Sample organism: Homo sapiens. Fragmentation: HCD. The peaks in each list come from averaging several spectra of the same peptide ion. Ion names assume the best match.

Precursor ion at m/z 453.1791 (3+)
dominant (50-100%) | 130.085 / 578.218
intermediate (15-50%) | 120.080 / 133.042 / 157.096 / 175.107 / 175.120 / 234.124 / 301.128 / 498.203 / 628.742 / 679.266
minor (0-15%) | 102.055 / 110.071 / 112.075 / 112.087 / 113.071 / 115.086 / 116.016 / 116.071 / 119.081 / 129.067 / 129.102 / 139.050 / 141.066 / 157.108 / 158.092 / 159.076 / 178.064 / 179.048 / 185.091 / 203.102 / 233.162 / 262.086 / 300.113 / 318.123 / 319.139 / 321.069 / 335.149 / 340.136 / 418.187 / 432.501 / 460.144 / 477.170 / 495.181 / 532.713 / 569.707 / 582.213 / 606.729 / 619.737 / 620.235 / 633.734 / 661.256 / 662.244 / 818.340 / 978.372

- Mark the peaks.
  y(8)++: 578.218
y(9)++: 628.742
a(2): 175.107
y(7)++: 498.203
b(5): 679.266
immonium C(cam): 133.042
y(1): 175.120
b(2): 203.102
y(8)-NH3++: 569.707
y(2): 335.149
immonium R-NH3: 112.087
y(1)-NH3: 158.092
b(2)-H2O: 185.091
y(6)++: 418.187
y(3): 495.181
y(3)-H2O: 477.170
y(9)-H2O++ isotope: 620.235
y(4): 582.213
int C[Carbamidomethyl]C[Carbamidomethyl]: 321.069
y(9)-H2O++: 619.737
y(2)-NH3: 318.123
y(6)-NH3: 818.340
b(5)-H2O: 661.256
y(7)-NH3: 978.372
int TC[Carbamidomethyl]: 262.086
b(5)-NH3: 662.244
b(5)++: 340.136
y(1)-H2O: 157.108

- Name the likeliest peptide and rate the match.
  TTC[Carbamidomethyl]C[Carbamidomethyl]RPSC[Carbamidomethyl]C[Carbamidomethyl]R
Conf.: 0.99
Other possibilities: -